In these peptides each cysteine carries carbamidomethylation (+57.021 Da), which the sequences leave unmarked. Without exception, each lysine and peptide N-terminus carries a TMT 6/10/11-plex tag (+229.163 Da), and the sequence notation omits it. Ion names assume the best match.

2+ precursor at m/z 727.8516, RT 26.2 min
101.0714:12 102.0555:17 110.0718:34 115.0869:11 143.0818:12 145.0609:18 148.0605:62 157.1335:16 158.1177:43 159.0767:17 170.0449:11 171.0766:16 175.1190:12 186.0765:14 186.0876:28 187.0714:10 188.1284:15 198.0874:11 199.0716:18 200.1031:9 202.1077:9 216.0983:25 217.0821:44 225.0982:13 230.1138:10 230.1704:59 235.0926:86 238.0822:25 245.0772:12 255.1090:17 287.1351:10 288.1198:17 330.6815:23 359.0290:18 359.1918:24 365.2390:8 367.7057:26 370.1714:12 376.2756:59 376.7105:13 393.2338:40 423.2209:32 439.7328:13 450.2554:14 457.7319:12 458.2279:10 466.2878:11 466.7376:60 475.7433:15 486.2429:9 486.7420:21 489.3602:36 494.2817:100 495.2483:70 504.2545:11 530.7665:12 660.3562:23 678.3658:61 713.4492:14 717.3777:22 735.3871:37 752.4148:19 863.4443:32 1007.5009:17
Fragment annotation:
148.0605 → y1+ +E
235.0926 → y2+ +S
393.2338 → b1+ +Y
494.2817 → b2+ +T
678.3658 → b4+ +PS
735.3871 → b5+ +G
863.4443 → b6+ +Q
1007.5009 → b8+ +SG
217.0821 → y2-H2O+
288.1198 → y3-H2O+
660.3562 → b4-H2O+
717.3777 → b5-H2O+
365.2390 → a1+
466.2878 → a2+
198.0874 → SGA-H2O internal
200.1031 → GAA internal
216.0983 → SGA internal
230.1138 → AAS internal
287.1351 → SGAA internal
370.1714 → PSGQ internal
101.0714 → imm. Q
102.0555 → imm. E
230.1704 → cleaved tag
Rank 1: YTPSGQSGAAASE 99%
Mods: only the fixed ones; Molecular formula: C58[13C]4H96N15[15N]O24; Precursor mass error: -0.1 ppm; Explained intensity: 46%; Cleavages seen: 8 of 12; Protein match: Fructose-bisphosphate aldolase A (Aldoa, P05064); Protein positions: 343-355; Neutral mass: 1453.689 Da; Specificity: one end was not made by the enzyme; Stretches of unproven order: P3-S4, S7-G8

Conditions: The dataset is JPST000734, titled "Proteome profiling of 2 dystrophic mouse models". The sample material stems from Mus musculus. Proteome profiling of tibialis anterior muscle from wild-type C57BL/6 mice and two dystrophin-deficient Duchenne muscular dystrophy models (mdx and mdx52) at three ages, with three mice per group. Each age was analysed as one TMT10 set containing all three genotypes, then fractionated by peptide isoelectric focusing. Sample conditions: strain: C57BL/6 background; material: tibialis anterior muscle; health: mixed: healthy and Duchenne muscular dystrophy models; time: 80 weeks of age; multiplexed genotypes: wild type, mdx, mdx52 (3 mice each); fraction: IEF fraction 23. Cleavage enzyme: trypsin. Spectra were recorded on Q Exactive using HCD fragmentation.